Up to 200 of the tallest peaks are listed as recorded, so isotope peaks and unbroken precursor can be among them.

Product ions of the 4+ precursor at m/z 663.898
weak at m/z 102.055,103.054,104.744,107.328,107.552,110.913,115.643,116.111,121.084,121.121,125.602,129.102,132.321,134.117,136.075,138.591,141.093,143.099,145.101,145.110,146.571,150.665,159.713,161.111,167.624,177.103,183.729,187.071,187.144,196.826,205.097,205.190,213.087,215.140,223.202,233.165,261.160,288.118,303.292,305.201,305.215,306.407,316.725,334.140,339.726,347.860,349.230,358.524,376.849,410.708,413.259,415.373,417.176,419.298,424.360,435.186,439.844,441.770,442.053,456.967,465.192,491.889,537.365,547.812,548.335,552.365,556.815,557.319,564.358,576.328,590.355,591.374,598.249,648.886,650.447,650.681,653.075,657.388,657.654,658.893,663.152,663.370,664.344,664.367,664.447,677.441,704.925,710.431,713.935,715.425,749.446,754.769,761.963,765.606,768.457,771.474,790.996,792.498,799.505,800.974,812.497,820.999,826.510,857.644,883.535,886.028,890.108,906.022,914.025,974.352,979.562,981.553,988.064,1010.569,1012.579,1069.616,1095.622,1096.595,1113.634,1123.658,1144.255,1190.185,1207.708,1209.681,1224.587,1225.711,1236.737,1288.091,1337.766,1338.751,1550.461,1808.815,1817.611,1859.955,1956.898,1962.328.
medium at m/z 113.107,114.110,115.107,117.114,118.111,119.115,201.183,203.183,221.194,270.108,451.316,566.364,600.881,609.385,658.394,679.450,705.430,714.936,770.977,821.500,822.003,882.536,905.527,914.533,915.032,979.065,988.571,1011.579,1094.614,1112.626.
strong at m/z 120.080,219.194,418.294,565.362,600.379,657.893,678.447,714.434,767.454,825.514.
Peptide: [+304.2054]-LFIFGETLLDK[+304.2054]GTGTK[+304.2054]
Assignment confidence: 99%
Modifications: an iTRAQ 8-plex tag on the N-terminus, an iTRAQ 8-plex tag on K11 and an iTRAQ 8-plex tag on K16
Explained intensity: 69%
Cleavages seen: 15 of 15
Assigned peaks:
  102.055 imm. E
  113.107 tag reporter
  114.110 tag reporter
  115.107 tag reporter
  116.111 tag reporter
  117.114 tag reporter
  118.111 tag reporter
  119.115 tag reporter
  121.121 tag reporter
  177.103 int. FG-CO
  187.071 int. GE
  187.144 int. TL-CO
  205.097 int. FG
  215.140 int. TL
  233.165 int. FI-CO
  261.160 int. FI
  270.108 int. GET-H2O
  288.118 int. GET
  305.215 whole tag
  334.140 int. FGE
  418.294 b1
  419.298 b1+i
  435.186 int. FGET
  451.316 y1
  537.365 a2
  548.335 int. DK[+304.2054]
  552.365 y2
  565.362 b2
  566.364 b2+i
  591.374 y3-H2O
  600.379 y6²⁺
  600.881 y6²⁺+i
  609.385 y3
  648.886 y7-H2O²⁺
  650.447 a3
  657.893 y7²⁺
  658.394 y7²⁺+i
  658.893 y7²⁺+2i
  678.447 b3
  679.450 b3+i
  705.430 y8-H2O²⁺
  710.431 y4
  714.434 y8²⁺
  714.936 y8²⁺+i
  749.446 y5-H2O
  767.454 y5
  768.457 y5+i
  770.977 y9²⁺
  771.474 y9²⁺+i
  812.497 y10-H2O²⁺
  821.500 y10²⁺
  822.003 y10²⁺+i
  825.514 b4
  826.510 b4+i
  882.536 b5
  883.535 b5+i
  886.028 y11²⁺
  905.527 y12-H2O²⁺
  906.022 y12-H2O²⁺+i
  914.533 y12²⁺
  915.032 y12²⁺+i
  979.065 y13-H2O²⁺
  979.562 y13-H2O²⁺+i
  988.064 y13²⁺
  988.571 y13²⁺+i
  1011.579 b6
  1012.579 b6+i
  1094.614 b7-H2O
  1095.622 b7-H2O+i
  1112.626 b7
  1113.634 b7+i
  1207.708 b8-H2O
  1225.711 b8

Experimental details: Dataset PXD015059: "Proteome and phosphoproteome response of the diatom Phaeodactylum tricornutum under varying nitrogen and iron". organism=Phaeodactylum tricornutum. Measured on LTQ Orbitrap Velos.